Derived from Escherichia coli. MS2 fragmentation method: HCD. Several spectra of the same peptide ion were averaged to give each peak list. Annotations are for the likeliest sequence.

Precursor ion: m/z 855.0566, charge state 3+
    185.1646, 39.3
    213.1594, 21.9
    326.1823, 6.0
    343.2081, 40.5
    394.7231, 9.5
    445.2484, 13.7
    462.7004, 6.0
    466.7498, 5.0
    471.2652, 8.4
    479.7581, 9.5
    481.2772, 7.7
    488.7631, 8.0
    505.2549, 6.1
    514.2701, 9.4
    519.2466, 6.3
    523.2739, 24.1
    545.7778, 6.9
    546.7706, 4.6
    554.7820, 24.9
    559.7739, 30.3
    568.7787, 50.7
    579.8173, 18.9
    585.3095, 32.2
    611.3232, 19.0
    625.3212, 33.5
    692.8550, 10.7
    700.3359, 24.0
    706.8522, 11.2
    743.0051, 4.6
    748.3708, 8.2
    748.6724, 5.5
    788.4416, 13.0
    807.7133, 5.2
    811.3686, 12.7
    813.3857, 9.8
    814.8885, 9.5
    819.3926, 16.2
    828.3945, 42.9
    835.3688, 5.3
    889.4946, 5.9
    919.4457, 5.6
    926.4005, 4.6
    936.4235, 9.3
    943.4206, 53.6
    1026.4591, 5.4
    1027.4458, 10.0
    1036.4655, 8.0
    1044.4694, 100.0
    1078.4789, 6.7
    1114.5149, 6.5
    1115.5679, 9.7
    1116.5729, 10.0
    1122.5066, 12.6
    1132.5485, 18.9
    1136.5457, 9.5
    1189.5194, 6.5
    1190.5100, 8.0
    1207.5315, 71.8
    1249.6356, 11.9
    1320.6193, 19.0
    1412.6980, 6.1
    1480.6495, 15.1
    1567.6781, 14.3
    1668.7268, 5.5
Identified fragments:
  343.2081 y(3)+ +PAR
  471.2652 y(4)+ +Q
  585.3095 y(5)+ +N
  700.3359 y(6)+ +D
  828.3945 y(7)+ +Q
  943.4206 y(8)+ +D
  1044.4694 y(9)+ +T
  1207.5315 y(10)+ +Y
  1320.6193 y(11)+ +L
  326.1823 y(3)-NH3+
  811.3686 y(7)-NH3+
  926.4005 y(8)-NH3+
  1026.4591 y(9)-H2O+
  1027.4458 y(9)-NH3+
  1189.5194 y(10)-H2O+
  1190.5100 y(10)-NH3+
Shortlist:
- (cm)-LVAMGGIGHTSC(cm)LYTDQDNQPAR (90%)
Calculated mass: 2562.1479 Da | From protein: Bifunctional aldehyde-alcohol dehydrogenase AdhE (adhE, P0A9Q7) | Order taken from the database: L1-C12, P21-R23